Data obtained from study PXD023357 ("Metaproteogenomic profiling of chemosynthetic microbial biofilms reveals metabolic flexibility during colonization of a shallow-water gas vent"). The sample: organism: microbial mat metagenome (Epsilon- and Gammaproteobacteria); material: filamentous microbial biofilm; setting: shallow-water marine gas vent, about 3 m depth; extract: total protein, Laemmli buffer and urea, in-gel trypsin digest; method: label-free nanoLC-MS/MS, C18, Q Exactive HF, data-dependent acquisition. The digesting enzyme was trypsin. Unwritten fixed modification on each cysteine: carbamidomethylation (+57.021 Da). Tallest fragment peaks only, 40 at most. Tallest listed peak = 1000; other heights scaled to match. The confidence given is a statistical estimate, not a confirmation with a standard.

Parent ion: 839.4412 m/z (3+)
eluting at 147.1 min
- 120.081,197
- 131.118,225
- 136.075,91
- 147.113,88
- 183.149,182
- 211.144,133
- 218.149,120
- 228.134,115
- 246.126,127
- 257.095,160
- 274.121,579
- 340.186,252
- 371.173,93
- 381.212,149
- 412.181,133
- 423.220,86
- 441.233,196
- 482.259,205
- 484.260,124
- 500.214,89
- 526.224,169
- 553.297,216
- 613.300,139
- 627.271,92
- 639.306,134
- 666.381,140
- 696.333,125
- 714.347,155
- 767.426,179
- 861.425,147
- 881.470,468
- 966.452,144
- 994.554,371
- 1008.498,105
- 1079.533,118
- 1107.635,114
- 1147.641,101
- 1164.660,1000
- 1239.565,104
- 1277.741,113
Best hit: ICPIETPEGQNIGLINTLATYAK 99%
PTMs: only the fixed ones
Elemental formula: C111H182N28O36S
Bonds covered: 17 of 22
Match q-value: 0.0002
Observed mass: 2515.302 Da
Order not fixed by the main ion series: I1-C2, P7-N11
Identified fragments: 147.113 y1, 218.149 y2, 381.212 y3, 482.259 y4, 553.297 y5, 666.381 y6, 767.426 y7, 881.470 y8, 994.554 y9, 1107.635 y10, 1164.660 y11, 1277.741 y12, 274.121 b2, 371.173 b3, 484.260 b4, 613.300 b5, 714.347 b6, 1239.565 b11, 1147.641 y11-NH3, 696.333 b6-H2O, 246.126 a2, 183.149 internal-PI-CO, 211.144 internal-PI, 228.134 internal-NI, 340.186 internal-PIE, 412.181 internal-PEGQ, 441.233 internal-PIET, 500.214 internal-CPIE, 526.224 internal-PEGQN, 639.306 internal-PEGQNI, 136.075 imm. Y